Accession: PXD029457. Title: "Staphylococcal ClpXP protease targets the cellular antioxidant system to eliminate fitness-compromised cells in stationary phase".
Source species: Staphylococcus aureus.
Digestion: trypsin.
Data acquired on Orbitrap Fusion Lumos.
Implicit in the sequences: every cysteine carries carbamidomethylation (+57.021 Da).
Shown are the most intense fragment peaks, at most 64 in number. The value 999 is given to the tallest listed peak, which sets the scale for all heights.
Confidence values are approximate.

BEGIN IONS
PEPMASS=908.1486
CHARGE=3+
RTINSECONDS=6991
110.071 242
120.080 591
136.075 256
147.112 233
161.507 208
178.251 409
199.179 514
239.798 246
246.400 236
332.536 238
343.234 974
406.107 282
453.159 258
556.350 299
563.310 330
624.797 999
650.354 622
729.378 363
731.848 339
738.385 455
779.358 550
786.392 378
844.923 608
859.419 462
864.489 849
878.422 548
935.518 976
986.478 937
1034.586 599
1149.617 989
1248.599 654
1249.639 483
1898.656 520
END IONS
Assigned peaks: 110.071 (imm H) | 120.080 (imm F) | 136.075 (imm Y) | 147.112 (y1) | 199.179 (a2) | 343.234 (y3) | 556.350 (b5-H2O) | 563.310 (y5) | 650.354 (y6) | 844.923 (b15²⁺) | 864.489 (y8) | 935.518 (y9) | 1034.586 (y10) | 1149.617 (y11)
Sequences that fit:
1. LLPLHHLMEAGFDVDVATLSGYPVK	90%
Formula: C126H196N30O35S
Monoisotopic mass: 2721.4200 Da
Precursor error: +1.5 ppm
Intensity explained: 49%
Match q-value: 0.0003
Measured neutral mass: 2721.424 Da
Specificity: one end was not made by the enzyme
Stretches of unproven order: L1-V14, T18-L19, G21-Y22, P23-V24